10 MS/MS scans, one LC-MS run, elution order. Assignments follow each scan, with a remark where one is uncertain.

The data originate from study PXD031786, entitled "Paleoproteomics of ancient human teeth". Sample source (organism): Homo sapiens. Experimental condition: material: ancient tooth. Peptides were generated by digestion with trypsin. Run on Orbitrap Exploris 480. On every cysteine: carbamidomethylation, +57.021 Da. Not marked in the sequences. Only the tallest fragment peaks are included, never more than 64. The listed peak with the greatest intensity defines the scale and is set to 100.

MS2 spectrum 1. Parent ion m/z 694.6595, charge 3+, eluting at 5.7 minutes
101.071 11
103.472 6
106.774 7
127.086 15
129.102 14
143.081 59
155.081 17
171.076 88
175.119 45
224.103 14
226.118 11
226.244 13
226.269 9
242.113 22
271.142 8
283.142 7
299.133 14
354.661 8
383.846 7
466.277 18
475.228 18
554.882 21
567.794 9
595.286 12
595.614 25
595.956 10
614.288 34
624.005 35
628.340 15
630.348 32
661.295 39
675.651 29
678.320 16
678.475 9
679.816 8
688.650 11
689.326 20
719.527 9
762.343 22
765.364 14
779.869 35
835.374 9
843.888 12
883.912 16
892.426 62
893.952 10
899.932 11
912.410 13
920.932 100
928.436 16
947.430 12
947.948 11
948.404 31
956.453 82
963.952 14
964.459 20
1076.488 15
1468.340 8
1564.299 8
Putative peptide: GP[+15.9949]AGPQGPRGDKGETGEQGDR - 0.75
Peak identities:
Imm-Q 101.071
int(GP-CO) 127.086
a2 143.081
int(GP) 155.081
b2 171.076
y1 175.119
b3-H2O 224.103
int(PQ) 226.118
b3 242.113
a4 271.142
int(GPQ) 283.142
b4 299.133
y4 475.228
b12++ 567.794
y18+++ 614.288
y6 661.295
y20+++ 675.651
b8 678.320
prec-H2O+++ 688.650
y7 762.343
y15++ 779.869
y16-NH3++ 835.374
y16++ 843.888
y17-NH3++ 883.912
y17++ 892.426
y18-NH3++ 912.410
y18++ 920.932
y19-H2O++ 947.430
y19-NH3++ 947.948
y9 948.404
y19++ 956.453
y10 1076.488

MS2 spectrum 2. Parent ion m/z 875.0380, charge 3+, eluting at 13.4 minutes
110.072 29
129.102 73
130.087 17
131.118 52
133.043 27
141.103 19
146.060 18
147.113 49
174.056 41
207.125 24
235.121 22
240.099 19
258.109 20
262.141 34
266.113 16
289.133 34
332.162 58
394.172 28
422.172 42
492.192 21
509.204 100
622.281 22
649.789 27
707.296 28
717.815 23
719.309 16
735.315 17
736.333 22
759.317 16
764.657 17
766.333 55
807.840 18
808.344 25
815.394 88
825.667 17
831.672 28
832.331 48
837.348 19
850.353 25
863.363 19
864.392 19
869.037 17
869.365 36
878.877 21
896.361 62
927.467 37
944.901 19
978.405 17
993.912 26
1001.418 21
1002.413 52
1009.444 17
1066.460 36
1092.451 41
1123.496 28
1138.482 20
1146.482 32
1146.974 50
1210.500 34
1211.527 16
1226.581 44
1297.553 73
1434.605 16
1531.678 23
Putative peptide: IW[+31.9898]CKDDQNPHSSNICNISCDK - 0.90
PTMs: dioxidation on W2
Molecular formula: C105H163N33O40S3
Peak identities:
Imm-H 110.072
y1-H2O 129.102
y1-NH3 130.087
Imm-C(cam) 133.043
y1 147.113
int(PH-CO) 207.125
int(PH) 235.121
y2 262.141
int(CK) 289.133
b2 332.162
y3 422.172
b3 492.192
y4 509.204
y5 622.281
b11++ 707.296
y12++ 717.815
y6-NH3 719.309
b5 735.315
y6 736.333
y19+++ 764.657
y13++ 766.333
b13++ 807.840
b13++ M+1 808.344
b6-H2O 832.331
y20+++ 837.348
b6 850.353
b14++ 864.392
prec-H2O+++ 869.037
prec-NH3+++ 869.365
y15-NH3++ 878.877
y7 896.361
y16++ 944.901
b7 978.405
y17-NH3++ 993.912
b16++ 1001.418
y17++ 1002.413
y8 1009.444
y18++ 1066.460
b8 1092.451
y9 1123.496
y19++ 1146.482
y19++ M+1 1146.974
y10 1210.500
y11 1297.553
y12 1434.605
y13 1531.678

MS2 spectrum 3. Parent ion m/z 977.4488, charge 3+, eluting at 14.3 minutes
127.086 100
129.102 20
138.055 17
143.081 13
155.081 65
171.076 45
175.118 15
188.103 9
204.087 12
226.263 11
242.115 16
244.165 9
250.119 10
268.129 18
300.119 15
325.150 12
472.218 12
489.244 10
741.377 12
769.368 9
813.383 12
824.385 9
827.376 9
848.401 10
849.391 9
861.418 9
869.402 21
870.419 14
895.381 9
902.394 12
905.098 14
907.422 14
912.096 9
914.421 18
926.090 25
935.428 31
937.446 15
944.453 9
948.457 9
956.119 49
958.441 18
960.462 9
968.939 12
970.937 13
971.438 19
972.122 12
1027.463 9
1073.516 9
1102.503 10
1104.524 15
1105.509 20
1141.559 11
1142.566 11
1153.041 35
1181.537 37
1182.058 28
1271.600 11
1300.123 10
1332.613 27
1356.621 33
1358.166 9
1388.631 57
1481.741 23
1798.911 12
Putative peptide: GPP[+15.9949]GPM[+15.9949]GPPGLAGP[+15.9949]P[+15.9949]GESGREGAPGAEGSP[+15.9949]GR - 0.20 or GPP[+15.9949]GP[+15.9949]MGPPGLAGP[+15.9949]P[+15.9949]GESGREGAPGAEGSP[+15.9949]GR - 0.10 or GPP[+15.9949]GPM[+15.9949]GPPGLAGPP[+15.9949]GESGREGAP[+15.9949]GAEGSP[+15.9949]GR - 0.05
The doubt is over which residue is modified.
Peak identities, assuming the first:
a2 127.086
int(P[+15.9949]G-CO) 143.081
b2 155.081
int(P[+15.9949]G) 171.076
y1 175.118
int(AGP[+15.9949]) 242.115
b3-H2O 250.119
b3 268.129
int(P[+15.9949]GE) 300.119
b4 325.150
y5-NH3 472.218
y5 489.244
b10-CH4SO 813.383
b20-NH3++ 907.422
y10 914.421
y30+++ 926.090
y20++ 935.428
prec-CH4SO+++ 956.119
y31+++ 958.441
y21++ 970.937
y11 971.438
y22++ 1027.463
y24++ 1104.524
y25++ 1153.041
y26++ 1181.537
y30++ 1388.631

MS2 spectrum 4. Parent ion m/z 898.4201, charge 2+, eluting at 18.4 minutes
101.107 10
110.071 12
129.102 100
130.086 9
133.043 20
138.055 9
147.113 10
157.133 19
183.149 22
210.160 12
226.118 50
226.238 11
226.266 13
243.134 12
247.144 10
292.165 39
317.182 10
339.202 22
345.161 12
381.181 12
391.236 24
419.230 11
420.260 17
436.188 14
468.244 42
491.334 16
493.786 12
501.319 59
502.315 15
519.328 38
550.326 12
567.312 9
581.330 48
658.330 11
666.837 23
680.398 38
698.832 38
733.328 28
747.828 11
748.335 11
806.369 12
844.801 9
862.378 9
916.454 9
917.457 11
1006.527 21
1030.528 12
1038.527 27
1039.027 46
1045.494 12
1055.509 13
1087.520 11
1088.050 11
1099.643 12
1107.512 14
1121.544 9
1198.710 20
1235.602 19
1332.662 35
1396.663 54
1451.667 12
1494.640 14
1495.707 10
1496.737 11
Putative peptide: ALCSEKLDQW[+15.9949]LCEK - 0.40
Peak identities:
Imm-K 101.107
y1-H2O 129.102
y1-NH3 130.086
Imm-C(cam) 133.043
y1 147.113
a2 157.133
b3 345.161
y3 436.188
y5-H2O 733.328
y12++ 806.369
y6-NH3 862.378
b8 917.457
b9 1045.494
y8 1107.512
y9 1235.602
y11 1451.667

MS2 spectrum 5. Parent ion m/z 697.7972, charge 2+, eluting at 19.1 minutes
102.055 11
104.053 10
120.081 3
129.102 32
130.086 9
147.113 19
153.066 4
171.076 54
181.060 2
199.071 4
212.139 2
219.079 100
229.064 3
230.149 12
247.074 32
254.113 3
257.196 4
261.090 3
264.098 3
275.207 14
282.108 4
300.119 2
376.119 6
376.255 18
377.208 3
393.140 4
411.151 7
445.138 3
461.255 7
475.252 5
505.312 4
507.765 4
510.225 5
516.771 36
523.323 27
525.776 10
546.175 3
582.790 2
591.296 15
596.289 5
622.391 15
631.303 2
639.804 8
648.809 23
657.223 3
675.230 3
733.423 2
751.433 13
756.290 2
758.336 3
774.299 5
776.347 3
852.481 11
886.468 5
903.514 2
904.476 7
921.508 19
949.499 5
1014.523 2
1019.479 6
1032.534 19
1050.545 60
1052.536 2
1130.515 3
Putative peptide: DMES[+79.9663]TEVFTKK - 0.98
PTMs: phosphorylation on S4
Molecular formula: C56H92N13O24PS
Peak identities:
Imm-E 102.055
Imm-M 104.053
Imm-F 120.081
y1-H2O 129.102
y1-NH3 130.086
y1 147.113
int(TK-H2O) 212.139
a2 219.079
b2-H2O 229.064
int(TK) 230.149
b2 247.074
y2-H2O 257.196
int(ME) 261.090
y2 275.207
b3 376.119
y3 376.255
b4-H3PO4 445.138
y8-H3PO4++ 461.255
y4-H2O 505.312
y4 523.323
y9-H3PO4++ 525.776
y10-H3PO4++ 591.296
y5 622.391
prec-H3PO4++ 648.809
b6-H3PO4 675.230
y6-H2O 733.423
y6 751.433
b7-H3PO4 774.299
y7 852.481
y8-H3PO4 921.508
y8 1019.479
y9-H3PO4 1050.545
y9-H2O 1130.515

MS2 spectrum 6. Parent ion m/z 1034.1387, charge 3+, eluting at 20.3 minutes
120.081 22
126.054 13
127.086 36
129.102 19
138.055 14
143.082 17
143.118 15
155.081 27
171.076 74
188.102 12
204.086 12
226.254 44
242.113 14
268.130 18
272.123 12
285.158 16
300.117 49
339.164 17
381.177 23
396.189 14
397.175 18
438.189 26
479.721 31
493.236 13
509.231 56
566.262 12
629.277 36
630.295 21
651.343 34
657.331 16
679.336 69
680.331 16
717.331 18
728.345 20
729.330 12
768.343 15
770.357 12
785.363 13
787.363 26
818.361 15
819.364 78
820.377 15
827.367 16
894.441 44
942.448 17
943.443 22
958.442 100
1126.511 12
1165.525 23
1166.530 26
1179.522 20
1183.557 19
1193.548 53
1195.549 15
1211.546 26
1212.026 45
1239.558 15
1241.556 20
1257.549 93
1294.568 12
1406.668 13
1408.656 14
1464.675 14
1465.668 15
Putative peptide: GLP[+15.9949]GPP[+15.9949]GAP[+15.9949]GPQGFQGPPGEP[+15.9949]GEP[+15.9949]GASGP[+15.9949]MGPR - 0.30 or GLP[+15.9949]GP[+15.9949]PGAP[+15.9949]GPQGFQGPPGEP[+15.9949]GEP[+15.9949]GASGPM[+15.9949]GPR - 0.05
The doubt is over which residue is modified.
Peak identities, assuming the first:
Imm-F 120.081
a2 143.118
int(P[+15.9949]GA) 242.113
int(P[+15.9949]GP) 268.130
int(GEP[+15.9949]) 300.117
int(PP[+15.9949]GA) 339.164
int(P[+15.9949]GPP[+15.9949]) 381.177
int(P[+15.9949]GPQ) 396.189
y10++ 479.721
int(P[+15.9949]GPP[+15.9949]GA) 509.231
y13++ 629.277
y6 630.295
a8 651.343
b8 679.336
y7 717.331
y8-H2O 770.357
y17++ 819.364
y9-H2O 827.367
y10 958.442
y23++ 1126.511
y25++ 1211.546
y13-H2O 1239.558
y13 1257.549
b15 1406.668
y31++ 1465.668

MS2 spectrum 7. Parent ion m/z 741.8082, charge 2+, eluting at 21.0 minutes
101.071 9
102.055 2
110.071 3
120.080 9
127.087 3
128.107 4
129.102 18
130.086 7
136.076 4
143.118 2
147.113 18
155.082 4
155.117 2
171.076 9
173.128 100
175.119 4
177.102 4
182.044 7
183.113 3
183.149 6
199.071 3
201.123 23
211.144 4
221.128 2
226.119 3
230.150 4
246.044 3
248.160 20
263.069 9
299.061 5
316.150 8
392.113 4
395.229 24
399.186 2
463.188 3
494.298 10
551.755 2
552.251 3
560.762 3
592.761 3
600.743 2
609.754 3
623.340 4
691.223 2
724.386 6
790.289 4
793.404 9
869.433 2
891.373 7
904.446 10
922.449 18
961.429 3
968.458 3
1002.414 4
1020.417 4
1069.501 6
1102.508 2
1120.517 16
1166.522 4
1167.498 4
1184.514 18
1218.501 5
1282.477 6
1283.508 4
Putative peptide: TVDM[+15.9949]ES[+79.9663]TEVFTK - 0.98
PTMs: oxidation on M4 and phosphorylation on S6
Molecular formula: C59H96N13O27PS
Peak identities:
Imm-E 102.055
Imm-F 120.080
y1-H2O 129.102
y1-NH3 130.086
y1 147.113
a2 173.128
b2-H2O 183.113
b2 201.123
y2-H2O 230.150
y2 248.160
int(DM[+15.9949]) 263.069
b3 316.150
int(DM[+15.9949]E) 392.113
y3 395.229
b4-CH4SO 399.186
b4 463.188
y4 494.298
y10-H3PO4++ 592.761
y5 623.340
y6 724.386
y7-H3PO4 793.404
y8-H3PO4 922.449
y8-H2O 1002.414
y8 1020.417
y10-H3PO4 1184.514
y10 1282.477

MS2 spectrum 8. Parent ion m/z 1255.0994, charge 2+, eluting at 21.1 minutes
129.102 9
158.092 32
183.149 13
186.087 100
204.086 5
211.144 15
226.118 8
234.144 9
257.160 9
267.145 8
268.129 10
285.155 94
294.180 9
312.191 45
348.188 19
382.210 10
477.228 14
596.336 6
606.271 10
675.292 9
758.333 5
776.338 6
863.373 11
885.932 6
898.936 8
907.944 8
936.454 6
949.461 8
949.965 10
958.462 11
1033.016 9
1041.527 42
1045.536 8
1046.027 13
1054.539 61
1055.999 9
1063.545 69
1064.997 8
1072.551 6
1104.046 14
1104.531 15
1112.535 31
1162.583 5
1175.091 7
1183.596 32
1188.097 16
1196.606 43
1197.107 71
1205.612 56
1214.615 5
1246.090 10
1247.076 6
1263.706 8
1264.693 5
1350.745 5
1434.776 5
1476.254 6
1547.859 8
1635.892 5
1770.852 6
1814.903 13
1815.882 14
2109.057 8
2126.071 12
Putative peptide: NAVPITPTLNREQLSTS[+79.9663]EENSK via the M+1 peak - 0.65 or NAVPITPTLNREQLST[+79.9663]SEENSK via the M+1 peak - 0.15 or NAVPITPTLNREQLS[+79.9663]TSEENSK via the M+1 peak - 0.15
The doubt is over which residue is modified.
Peak identities, assuming the first:
y1-H2O 129.102
a2 158.092
int(PI-CO) 183.149
b2 186.087
int(PI) 211.144
y2 234.144
a3 257.160
b3-H2O 267.145
b3-NH3 268.129
b3 285.155
int(PIT-H2O) 294.180
int(PIT) 312.191
y3 348.188
b4 382.210
y4 477.228
b6 596.336
y5 606.271
y6-H3PO4 675.292
y7-H3PO4 776.338
y8-H3PO4 863.373
y16-H3PO4++ 907.944
y17-H3PO4++ 958.462
y19-H3PO4++ 1063.545
y10-H3PO4 1104.531
y19++ 1112.535
prec-H3PO4++ 1205.612
prec-NH3++ 1246.090
b13 1434.776
b14 1547.859
y16-H3PO4 1814.903
y19-H3PO4 2126.071

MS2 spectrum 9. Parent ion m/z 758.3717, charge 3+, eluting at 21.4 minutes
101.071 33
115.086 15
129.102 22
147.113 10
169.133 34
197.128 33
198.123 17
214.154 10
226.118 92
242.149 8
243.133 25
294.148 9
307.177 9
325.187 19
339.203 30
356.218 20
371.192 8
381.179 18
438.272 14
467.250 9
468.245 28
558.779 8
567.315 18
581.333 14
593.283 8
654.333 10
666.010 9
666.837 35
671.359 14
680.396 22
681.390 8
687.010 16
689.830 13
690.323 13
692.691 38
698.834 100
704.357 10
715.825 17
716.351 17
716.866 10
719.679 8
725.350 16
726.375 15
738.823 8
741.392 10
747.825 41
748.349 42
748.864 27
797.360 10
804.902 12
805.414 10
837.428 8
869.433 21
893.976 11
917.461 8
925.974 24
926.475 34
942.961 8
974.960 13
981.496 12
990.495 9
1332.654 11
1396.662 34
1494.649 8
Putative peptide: VPQLEIVPNS[+79.9663]AEERLHSM[+15.9949]K - 0.95
PTMs: phosphorylation on S10 and oxidation on M18
Molecular formula: C94H158N27O34PS
Peak identities:
Imm-Q 101.071
y1-H2O 129.102
y1 147.113
a2 169.133
b2 197.128
y2 294.148
b3-H2O 307.177
b3 325.187
int(PQL) 339.203
int(LEI) 356.218
int(QLE) 371.192
y3 381.179
b4 438.272
int(PQLE) 468.245
y9++ 558.779
b5 567.315
int(PQLEI) 581.333
y10-H3PO4++ 593.283
b6 680.396
y12-H3PO4++ 698.834
y12-CH4SO++ 715.825
y18+++ 725.350
y12-H2O++ 738.823
y12++ 747.825
y13++ 797.360
y14-H3PO4++ 804.902
b15-H2O++ 869.433
y16-H3PO4++ 925.974
y16-H3PO4++ M+1 926.475
y16-CH4SO++ 942.961
y16++ 974.960
b17-H2O++ 981.496
b17++ 990.495
y12-H3PO4 1396.662
y12 1494.649

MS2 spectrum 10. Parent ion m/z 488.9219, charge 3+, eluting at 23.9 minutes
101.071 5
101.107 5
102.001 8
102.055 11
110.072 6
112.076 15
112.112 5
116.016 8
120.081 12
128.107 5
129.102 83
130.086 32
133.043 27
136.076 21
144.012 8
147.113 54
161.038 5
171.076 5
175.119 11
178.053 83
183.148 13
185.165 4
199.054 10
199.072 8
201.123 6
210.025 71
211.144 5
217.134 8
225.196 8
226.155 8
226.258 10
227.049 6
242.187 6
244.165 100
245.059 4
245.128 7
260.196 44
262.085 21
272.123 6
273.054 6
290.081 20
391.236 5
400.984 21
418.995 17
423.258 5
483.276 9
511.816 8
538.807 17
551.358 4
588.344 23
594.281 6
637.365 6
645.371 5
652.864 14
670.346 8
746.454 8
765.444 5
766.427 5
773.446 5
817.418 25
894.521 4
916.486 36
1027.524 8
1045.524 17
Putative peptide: CEVFRELK[+27.9949]DLK - 0.80
Peak identities:
Imm-K 101.107
Imm-E 102.055
Imm-F 120.081
y1-H2O 129.102
y1-NH3 130.086
a1 133.043
y1 147.113
y2-H2O 242.187
y2 260.196
a2 262.085
b2 290.081
y8++ 538.807
y9++ 588.344
b9-H2O++ 594.281
y10++ 652.864
y6 773.446